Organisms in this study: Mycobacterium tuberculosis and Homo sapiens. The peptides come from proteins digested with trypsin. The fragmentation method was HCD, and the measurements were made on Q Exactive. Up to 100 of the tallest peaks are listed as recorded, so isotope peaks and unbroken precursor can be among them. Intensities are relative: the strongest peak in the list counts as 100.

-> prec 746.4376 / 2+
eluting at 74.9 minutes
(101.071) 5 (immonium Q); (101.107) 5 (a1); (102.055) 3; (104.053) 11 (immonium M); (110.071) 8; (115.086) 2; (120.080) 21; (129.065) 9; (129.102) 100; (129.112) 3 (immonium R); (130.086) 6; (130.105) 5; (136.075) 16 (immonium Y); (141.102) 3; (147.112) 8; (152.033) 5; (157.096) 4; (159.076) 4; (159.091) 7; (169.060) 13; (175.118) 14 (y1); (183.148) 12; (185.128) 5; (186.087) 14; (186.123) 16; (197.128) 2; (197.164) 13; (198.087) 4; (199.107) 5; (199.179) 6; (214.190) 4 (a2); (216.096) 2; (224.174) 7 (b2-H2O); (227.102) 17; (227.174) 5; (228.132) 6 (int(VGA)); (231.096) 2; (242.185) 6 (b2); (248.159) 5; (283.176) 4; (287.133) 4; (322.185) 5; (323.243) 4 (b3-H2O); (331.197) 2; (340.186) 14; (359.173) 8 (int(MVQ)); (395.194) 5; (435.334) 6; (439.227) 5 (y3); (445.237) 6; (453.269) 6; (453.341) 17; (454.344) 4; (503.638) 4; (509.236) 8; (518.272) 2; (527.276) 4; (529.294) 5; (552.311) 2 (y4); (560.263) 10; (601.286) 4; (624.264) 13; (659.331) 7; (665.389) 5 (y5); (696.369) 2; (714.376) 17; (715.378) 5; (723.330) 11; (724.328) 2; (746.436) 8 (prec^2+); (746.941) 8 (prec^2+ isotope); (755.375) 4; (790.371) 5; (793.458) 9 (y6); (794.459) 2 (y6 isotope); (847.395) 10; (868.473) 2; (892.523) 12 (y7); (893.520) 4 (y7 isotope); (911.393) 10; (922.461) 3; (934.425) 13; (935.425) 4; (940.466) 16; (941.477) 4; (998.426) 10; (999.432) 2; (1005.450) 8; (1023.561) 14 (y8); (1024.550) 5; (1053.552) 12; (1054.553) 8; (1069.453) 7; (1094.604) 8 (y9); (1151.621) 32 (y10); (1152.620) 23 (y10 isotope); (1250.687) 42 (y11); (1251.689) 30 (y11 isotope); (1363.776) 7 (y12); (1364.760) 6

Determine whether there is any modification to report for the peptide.
No, there is none to report.

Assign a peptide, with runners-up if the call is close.
KIVGAMVQIITYR (99%)

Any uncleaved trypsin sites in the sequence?
Yes; the enzyme missed 1, after K1.

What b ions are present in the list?
b2.

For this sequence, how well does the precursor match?
Calc. m/z 746.4394, error -2.5 ppm.